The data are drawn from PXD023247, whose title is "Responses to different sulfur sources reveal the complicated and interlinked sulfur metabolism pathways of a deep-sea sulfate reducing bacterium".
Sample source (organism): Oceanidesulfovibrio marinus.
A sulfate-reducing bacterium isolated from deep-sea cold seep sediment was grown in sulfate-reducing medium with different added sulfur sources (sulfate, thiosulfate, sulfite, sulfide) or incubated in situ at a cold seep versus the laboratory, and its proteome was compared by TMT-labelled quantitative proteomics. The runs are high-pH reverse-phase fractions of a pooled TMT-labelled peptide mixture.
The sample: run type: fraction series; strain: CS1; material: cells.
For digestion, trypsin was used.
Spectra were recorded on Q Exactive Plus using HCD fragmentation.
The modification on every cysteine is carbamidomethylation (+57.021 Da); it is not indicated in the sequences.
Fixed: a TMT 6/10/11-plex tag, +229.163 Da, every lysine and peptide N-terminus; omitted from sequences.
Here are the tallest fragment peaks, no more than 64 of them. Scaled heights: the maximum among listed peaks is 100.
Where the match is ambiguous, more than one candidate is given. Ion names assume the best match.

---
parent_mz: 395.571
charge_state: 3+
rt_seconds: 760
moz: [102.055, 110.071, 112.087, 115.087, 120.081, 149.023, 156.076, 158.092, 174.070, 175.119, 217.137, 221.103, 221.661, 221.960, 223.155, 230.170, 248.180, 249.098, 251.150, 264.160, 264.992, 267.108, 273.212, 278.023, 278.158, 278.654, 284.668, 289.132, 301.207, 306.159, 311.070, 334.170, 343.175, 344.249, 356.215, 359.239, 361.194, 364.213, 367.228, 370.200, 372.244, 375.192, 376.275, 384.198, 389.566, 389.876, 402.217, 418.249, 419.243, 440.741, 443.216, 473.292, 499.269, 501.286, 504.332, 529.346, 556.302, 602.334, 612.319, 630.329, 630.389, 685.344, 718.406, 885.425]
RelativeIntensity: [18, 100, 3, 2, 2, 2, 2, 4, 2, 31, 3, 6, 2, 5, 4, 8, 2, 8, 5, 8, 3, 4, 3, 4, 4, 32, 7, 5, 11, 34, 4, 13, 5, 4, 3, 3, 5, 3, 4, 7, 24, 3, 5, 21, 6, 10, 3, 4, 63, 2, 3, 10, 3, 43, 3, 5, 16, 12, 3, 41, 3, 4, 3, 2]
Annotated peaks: 175.119 y1; 359.239 y3; 529.346 y5; 630.389 y6; 418.249 b2; 278.158 b3++; 158.092 y1-NH3; 389.566 precursor-H2O+++; 110.071 immonium H; 112.087 immonium R-NH3; 230.170 cleaved tag
Candidate sequences:
1) TSHTGILAR: 98%
Mods: only the fixed ones
Formula: C48[13C]4H90N15[15N]O15
Monoisotopic mass: 1183.6876 Da
Explained intensity: 26%
Cleavages seen: 5 of 8
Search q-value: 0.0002
Precursor neutral mass: 1183.691 Da